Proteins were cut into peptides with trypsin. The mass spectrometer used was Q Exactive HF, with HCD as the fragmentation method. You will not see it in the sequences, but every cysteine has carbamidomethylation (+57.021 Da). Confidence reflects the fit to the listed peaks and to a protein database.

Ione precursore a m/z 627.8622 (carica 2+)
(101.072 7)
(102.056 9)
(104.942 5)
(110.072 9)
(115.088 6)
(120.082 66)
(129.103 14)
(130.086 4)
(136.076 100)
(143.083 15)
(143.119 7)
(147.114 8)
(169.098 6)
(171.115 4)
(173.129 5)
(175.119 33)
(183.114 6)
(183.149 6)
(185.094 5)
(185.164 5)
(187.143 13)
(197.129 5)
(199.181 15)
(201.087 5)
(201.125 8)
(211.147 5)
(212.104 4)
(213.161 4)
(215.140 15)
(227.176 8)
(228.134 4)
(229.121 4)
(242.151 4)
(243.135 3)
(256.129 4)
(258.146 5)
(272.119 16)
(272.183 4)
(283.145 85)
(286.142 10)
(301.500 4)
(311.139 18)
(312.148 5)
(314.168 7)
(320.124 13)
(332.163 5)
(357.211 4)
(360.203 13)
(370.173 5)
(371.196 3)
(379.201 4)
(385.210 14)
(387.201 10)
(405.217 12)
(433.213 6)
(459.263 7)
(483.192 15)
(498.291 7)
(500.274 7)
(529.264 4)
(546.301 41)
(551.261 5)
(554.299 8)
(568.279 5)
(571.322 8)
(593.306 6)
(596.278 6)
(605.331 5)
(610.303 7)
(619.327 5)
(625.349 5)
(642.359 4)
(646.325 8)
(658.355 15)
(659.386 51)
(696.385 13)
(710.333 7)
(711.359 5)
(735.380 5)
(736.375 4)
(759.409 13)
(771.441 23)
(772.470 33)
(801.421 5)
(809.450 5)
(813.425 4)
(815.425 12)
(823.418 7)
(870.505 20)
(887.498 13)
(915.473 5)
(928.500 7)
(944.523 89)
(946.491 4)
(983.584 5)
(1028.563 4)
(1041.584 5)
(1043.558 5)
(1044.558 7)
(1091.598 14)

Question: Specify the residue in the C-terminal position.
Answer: Arginine (R).

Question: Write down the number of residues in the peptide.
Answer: Residues: 12.

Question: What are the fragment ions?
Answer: 175.119 (y1 +R), 387.201 (y3 +PD), 500.274 (y4 +L), 571.322 (y5 +A), 658.355 (y6 +S), 771.441 (y7 +L), 870.505 (y8 +V), 983.584 (y9 +I), 143.083 (b2 +AA), 272.119 (b3 +E), 385.210 (b4 +I), 370.173 (y3-NH3), 554.299 (y5-NH3), 115.088 (a2), 102.056 (immonium E)

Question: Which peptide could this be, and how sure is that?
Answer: AAEIVLSALPDR (high)
Likely co-fragmented peptide: YFGDIISVGQR (2+, m/z 627.83): 311.139 (b2), 360.203 (y3), 483.192 (b4), 546.301 (y5), 596.278 (b5), 659.386 (y6), 772.470 (y7), 887.498 (y8), 944.523 (y9)